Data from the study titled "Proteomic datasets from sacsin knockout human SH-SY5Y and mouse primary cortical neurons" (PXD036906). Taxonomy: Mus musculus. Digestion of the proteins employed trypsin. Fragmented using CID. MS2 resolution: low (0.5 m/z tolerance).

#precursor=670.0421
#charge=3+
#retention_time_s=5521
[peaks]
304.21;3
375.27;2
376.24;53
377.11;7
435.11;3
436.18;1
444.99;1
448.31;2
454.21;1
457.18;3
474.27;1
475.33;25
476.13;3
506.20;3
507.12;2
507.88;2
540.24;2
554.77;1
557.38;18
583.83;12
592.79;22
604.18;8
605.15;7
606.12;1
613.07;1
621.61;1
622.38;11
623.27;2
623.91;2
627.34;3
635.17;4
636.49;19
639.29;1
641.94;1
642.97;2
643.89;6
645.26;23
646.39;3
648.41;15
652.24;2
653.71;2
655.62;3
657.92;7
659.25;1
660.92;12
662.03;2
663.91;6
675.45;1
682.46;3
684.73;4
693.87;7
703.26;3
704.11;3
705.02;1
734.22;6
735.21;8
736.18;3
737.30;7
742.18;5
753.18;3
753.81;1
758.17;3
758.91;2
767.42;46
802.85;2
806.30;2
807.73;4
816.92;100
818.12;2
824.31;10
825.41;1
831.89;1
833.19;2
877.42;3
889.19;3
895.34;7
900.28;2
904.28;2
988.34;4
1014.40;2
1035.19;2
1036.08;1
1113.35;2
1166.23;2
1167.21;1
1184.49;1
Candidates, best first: {"[TMT6plex]-QSSLPGTGGVASDFVK[TMT6plex]": "99%"}
Modifications: a TMT 6/10/11-plex tag on the N-terminus and a TMT 6/10/11-plex tag on K16 | Molecular formula: C83[13C]8H148N20[15N]2O28 | Calculated mass: 2007.1043 Da | Precursor mass error: +0.1 ppm | Explained intensity: 68% | Bonds covered: 9 of 15 | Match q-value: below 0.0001 | Protein's organism: Mus musculus | Neutral mass: 2007.104 Da
Peak labels: 376.24 is y1 | 475.33 is y2 | 622.38 is y3 | 737.30 is y4 | 824.31 is y5 | 895.34 is y6 | 682.46 is y12++ | 645.26 is b4 | 742.18 is b5 | 507.88 is b9++ | 1113.35 is b10 | 557.38 is b10++ | 592.79 is b11++ | 636.49 is b12++ | 693.87 is b13++ | 767.42 is b14++ | 816.92 is b15++ | 457.18 is y2-H2O | 806.30 is y5-H2O | 877.42 is y6-H2O | 583.83 is b11-H2O++ | 377.11 is y1 M+1 | 623.27 is y3 M+1 | 646.39 is b4 M+1 | 825.41 is y5 M+1